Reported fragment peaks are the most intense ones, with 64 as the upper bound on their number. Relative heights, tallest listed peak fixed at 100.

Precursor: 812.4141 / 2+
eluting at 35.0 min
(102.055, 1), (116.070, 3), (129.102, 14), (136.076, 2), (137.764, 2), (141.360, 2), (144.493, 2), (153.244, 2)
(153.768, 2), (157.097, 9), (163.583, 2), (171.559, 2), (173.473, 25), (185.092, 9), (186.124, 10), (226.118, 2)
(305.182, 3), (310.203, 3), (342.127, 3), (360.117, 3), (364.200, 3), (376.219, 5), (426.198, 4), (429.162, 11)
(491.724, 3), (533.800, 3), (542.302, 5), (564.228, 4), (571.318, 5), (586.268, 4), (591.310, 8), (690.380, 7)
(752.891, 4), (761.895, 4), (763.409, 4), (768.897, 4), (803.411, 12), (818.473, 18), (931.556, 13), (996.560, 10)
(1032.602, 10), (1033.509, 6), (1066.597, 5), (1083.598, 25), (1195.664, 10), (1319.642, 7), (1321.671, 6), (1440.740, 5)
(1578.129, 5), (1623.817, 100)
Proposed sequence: SPEDYTLKVSQAGKT - 0.99
Precursor mass error: -0.9 ppm
Share of listed intensity explained: 59%
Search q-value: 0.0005
Source protein: Cathepsin D (CTSD, P07339)
Species: Homo sapiens
Order taken from the database: E3-D4, S10-Q11, G13-K14
Identified fragments:
(102.055, 1) [y1-H2O], (116.070, 3) [?], (129.102, 14) [?], (136.076, 2) [immonium Y], (137.764, 2) [?], (141.360, 2) [?], (144.493, 2) [?], (153.244, 2) [?]
(153.768, 2) [?], (157.097, 9) [a2], (163.583, 2) [?], (171.559, 2) [?], (173.473, 25) [?], (185.092, 9) [b2], (186.124, 10) [?], (226.118, 2) [?]
(305.182, 3) [y3], (310.203, 3) [?], (342.127, 3) [internal-PED], (360.117, 3) [?], (364.200, 3) [?], (376.219, 5) [y4], (426.198, 4) [?], (429.162, 11) [b4]
(491.724, 3) [?], (533.800, 3) [?], (542.302, 5) [?], (564.228, 4) [?], (571.318, 5) [?], (586.268, 4) [?], (591.310, 8) [y6], (690.380, 7) [y7]
(752.891, 4) [b14++], (761.895, 4) [?], (763.409, 4) [?], (768.897, 4) [y14++], (803.411, 12) [p-H2O++], (818.473, 18) [y8], (931.556, 13) [y9], (996.560, 10) [?]
(1032.602, 10) [y10], (1033.509, 6) [b9], (1066.597, 5) [?], (1083.598, 25) [?], (1195.664, 10) [y11], (1319.642, 7) [b12], (1321.671, 6) [?], (1440.740, 5) [?]
(1578.129, 5) [?], (1623.817, 100) [p]

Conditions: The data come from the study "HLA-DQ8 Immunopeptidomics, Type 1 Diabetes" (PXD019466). Sample species: Homo sapiens. Sample details: material: B lymphoblastoid cells (EBV-transformed), HLA-DQ8 immunopurified peptides; extract: anti-HLA-DQ immunoaffinity, acid elution. Digestion enzyme: none used. Acquired on Orbitrap Fusion.